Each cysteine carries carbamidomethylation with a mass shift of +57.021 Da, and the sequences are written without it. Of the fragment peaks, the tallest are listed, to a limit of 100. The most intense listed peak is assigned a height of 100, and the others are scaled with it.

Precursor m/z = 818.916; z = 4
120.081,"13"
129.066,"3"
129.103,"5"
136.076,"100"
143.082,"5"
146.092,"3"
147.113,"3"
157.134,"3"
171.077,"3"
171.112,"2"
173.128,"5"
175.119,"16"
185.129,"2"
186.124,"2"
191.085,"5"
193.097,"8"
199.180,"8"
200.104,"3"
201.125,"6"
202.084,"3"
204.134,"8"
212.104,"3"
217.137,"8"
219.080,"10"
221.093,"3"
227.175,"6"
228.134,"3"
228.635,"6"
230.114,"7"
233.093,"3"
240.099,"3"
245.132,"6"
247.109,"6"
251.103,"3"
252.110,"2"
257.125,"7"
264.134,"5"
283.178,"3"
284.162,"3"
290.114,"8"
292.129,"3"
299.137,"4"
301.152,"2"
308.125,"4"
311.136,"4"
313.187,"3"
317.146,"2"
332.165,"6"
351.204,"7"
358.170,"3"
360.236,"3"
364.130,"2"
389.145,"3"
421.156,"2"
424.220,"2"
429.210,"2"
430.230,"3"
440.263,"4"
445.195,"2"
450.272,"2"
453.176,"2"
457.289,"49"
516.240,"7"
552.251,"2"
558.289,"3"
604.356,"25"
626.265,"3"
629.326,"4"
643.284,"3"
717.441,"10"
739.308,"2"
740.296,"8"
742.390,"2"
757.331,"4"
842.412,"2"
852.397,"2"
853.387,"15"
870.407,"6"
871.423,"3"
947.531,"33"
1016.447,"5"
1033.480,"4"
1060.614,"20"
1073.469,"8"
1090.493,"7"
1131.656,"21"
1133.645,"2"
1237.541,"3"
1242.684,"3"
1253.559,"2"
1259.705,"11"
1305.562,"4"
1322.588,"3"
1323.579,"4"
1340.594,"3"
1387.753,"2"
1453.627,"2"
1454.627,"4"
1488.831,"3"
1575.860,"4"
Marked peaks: 175.119 (y1+), 360.236 (y3+), 457.289 (y4+), 604.356 (y5+), 717.441 (y6+), 947.531 (y8+), 1060.614 (y9+), 1131.656 (y10+), 1259.705 (y11+), 1488.831 (y13+), 1575.860 (y14+), 292.129 (b2+), 643.284 (b5+), 757.331 (b6+), 870.407 (b7+), 1033.480 (b8+), 1090.493 (b9+), 1253.559 (b10+), 1340.594 (b11+), 440.263 (y4-NH3+), 1242.684 (y11-NH3+), 389.145 (b3-H2O+), 626.265 (b5-NH3+), 739.308 (b6-H2O+), 740.296 (b6-NH3+), 852.397 (b7-H2O+), 853.387 (b7-NH3+), 1016.447 (b8-NH3+), 1073.469 (b9-NH3+), 1322.588 (b11-H2O+), 1323.579 (b11-NH3+), 1453.627 (b12-H2O+), 264.134 (a2+), 842.412 (a7+), 157.134 (int AI-CO), 173.128 (int LS-CO), 185.129 (int AI), 186.124 (int GK), 191.085 (int SM-CO), 193.097 (int YG-CO), 199.180 (int IL-CO), 200.104 (int QA), 201.125 (int LS), 212.104 (int TQ-H2O), 217.137 (int MI-CO), 219.080 (int SM), 221.093 (int YG), 227.175 (int IL), 228.134 (int NL), 230.114 (int TQ), 233.093 (int YS-H2O), 245.132 (int MI), 251.103 (int YS), 252.110 (int HN), 257.125 (int QQ), 283.178 (int PGK), 290.114 (int GYS-H2O), 299.137 (int STQ-H2O), 308.125 (int GYS), 313.187 (int QAI), 317.146 (int STQ), 332.165 (int SMI), 358.170 (int TQQ), 429.210 (int TQQA), 430.230 (int LSTQ), 120.081 (immonium F), 136.076 (immonium Y)
Plausible peptides:
1. QYDVHNLYGYSMILSTQQAIETLFPGKR: confident
PTMs: none; Chemical formula: C148H226N38O44S; Calculated mass: 3271.6336 Da; Matched intensity: 83%; Backbone bonds with an ion: 19 of 27; Protein match: Maltase-glucoamylase (MGAM, A0A8V0XE23); Order not fixed by the main ion series: Q1-Y2, D3-H5, M12-L14, T16-Q17, E21-T22, G26-K27

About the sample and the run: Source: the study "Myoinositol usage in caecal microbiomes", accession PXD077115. The sample was taken from Gallus gallus. Sample conditions: material: enrichment culture cell pellet from caecal digesta; treatment: 13C-labelled myo-inositol, 1 mM; dose: 1 mM; time: 8 hour incubation; medium: anaerobic minimal medium, 39 °C. Proteins were subjected to digestion with trypsin. Fragment spectra were generated by HCD and measured on Q Exactive HF.